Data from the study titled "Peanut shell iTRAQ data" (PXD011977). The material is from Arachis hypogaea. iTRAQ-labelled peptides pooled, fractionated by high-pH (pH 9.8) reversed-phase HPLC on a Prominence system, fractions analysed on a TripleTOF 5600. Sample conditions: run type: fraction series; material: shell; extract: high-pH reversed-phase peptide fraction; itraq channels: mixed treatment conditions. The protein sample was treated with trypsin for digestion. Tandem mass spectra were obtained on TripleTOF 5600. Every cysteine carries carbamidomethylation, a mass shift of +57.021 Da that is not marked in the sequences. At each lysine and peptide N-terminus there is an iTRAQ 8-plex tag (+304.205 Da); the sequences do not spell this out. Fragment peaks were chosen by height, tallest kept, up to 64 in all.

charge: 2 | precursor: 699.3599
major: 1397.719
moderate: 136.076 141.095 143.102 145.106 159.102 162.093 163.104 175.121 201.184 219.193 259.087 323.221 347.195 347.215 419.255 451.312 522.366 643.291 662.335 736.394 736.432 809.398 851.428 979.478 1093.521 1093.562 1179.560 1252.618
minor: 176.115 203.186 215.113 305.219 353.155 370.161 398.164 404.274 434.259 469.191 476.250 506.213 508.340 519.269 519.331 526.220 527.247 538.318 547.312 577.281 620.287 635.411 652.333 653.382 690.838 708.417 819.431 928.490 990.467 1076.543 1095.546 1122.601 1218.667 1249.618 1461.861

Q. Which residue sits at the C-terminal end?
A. R = arginine.

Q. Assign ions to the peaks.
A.
y1	175.121
y4	476.250
y6	736.394
y7	851.428
y8	979.478
b1	419.255
b2	547.312
b3	662.335
b4	809.398
precursor	1397.719

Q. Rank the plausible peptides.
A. NQDFIEATR, probability 99%

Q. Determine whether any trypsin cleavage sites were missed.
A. No site was missed.

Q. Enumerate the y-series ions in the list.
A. y1, y4, y6, y7 and y8.

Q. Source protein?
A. Aspartic proteinase (Ahy_B09g096232, A0A444XJA2), residues 171 to 179; number of other genes with the same peptide: 3.

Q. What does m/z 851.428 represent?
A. Ion: y7. m/z: 851.428. Corresponds to the last 7 residues (DFIEATR), charge 1+.